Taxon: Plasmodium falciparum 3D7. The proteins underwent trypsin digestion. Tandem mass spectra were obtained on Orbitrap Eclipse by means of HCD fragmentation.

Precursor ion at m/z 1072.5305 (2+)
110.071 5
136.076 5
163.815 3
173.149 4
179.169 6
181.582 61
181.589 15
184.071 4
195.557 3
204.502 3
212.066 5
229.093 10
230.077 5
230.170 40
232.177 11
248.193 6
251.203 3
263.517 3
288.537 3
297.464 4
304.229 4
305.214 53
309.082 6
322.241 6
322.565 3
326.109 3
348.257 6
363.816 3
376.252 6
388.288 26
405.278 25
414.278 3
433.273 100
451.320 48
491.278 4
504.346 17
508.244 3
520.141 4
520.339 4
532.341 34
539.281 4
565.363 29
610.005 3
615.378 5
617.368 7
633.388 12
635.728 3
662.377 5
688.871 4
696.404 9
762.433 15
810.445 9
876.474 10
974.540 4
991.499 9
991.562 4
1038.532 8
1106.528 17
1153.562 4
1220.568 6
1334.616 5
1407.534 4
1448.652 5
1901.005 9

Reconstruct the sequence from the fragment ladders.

The precursor sits at m/z 1072.5305 with charge 2+, so the neutral mass is 2143.046 Da.

The y ions, taken from the C-terminus, build up from water plus a proton (19.018):
y1 451.320: +432.302 = K(+304.21)
y2 565.363: +114.043 = N
y3 696.404: +131.041 = M
y4 810.445: +114.041 = N
y6 1038.532: +228.087 = a gap (could be M + P, or N + N, in either order)
y7 1153.562: +115.030 = D
Intact peptide (MH+) less the final y ion: 990.49 = a stretch that the mass alone does not identify

Here is the b series, read from the N-terminus and starting from a proton (1.007):
b1 433.273: +432.266 = Q with the terminal +304.21
b2 532.341: +99.068 = V
b3 633.388: +101.047 = T
b4 762.433: +129.045 = E
b5 876.474: +114.041 = N
b6 991.499: +115.025 = D
b7 1106.528: +115.029 = D
b8 1220.568: +114.040 = N
b9 1334.616: +114.048 = N
b10 1448.652: +114.036 = N
From: last b ion; to: whole peptide (MH+ - H2O); difference: 677.39 = a stretch that the mass alone does not identify

The peptide [TMTpro]-QVTENDDNNNMNK[TMTpro] is the match, with a theoretical mass of 2143.046 Da.

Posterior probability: 99%
Assigned peaks: 433.273 -> b1+, 305.214 -> intact tag, 451.320 -> y1+, 532.341 -> b2+, 565.363 -> y2+, 405.278 -> a1+, 1106.528 -> b7+, 504.346 -> a2+, 762.433 -> b4+, 633.388 -> b3+, 229.093 -> internal-NN, 876.474 -> b5+, 991.499 -> b6+, 810.445 -> y4+, 696.404 -> y3+, 1038.532 -> y6+, 1220.568 -> b8+, 1334.616 -> b9+, 1448.652 -> b10+, 615.378 -> b3-H2O+, 230.077 -> internal-ND, 1153.562 -> y7+